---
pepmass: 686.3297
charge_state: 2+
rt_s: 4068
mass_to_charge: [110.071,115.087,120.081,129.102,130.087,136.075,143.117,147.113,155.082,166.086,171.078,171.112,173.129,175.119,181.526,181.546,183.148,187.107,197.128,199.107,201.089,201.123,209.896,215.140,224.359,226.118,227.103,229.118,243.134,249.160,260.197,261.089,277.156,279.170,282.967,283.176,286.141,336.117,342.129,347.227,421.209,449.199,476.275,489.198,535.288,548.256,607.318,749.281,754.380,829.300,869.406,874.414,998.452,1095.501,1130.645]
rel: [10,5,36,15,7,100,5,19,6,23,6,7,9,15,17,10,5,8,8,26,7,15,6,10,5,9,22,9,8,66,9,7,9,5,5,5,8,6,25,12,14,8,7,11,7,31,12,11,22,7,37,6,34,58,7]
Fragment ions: y1 at 147.113, y2 at 260.197, y3 at 347.227, y4 at 476.275, y5 at 607.318, y6 at 754.380, y7 at 869.406, y8 at 998.452, y9 at 1095.501, y9++ at 548.256, b2 at 277.156, y1-H2O at 129.102, y1-NH3 at 130.087, a2 at 249.160, internal SL-CO at 173.129, internal PE-CO at 199.107, internal SL at 201.123, internal PE at 227.103, internal ME at 261.089, internal PED at 342.129, internal PEDF at 489.198, internal PEDFME at 749.281, Imm-F at 120.081, Imm-Y at 136.075
Best hit: YLPEDFMESLK (99%)
Modified residues: none
Monoisotopic mass: 1370.6428 Da
Mass error: +1.5 ppm
Bonds covered: 9 of 10
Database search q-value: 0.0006
Protein: Protein-tyrosine kinase 2-beta (Ptk2b, Q9QVP9)
Protein positions: 135-145
Taxon: Mus musculus
Order not shown by the fragments: Y1-L2

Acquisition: Sample from Mus musculus. Experimental condition: material: liver extracellular matrix scaffold; genotype: wild type (Mfap2+/+ littermate); treatment: carbon tetrachloride (CCl4) injection; time: 8 weeks of CCl4; extract: decellularized insoluble matrix, in-solution digest. Proteolysis: trypsin. Spectra from LTQ Orbitrap Elite, fragmentation method HCD.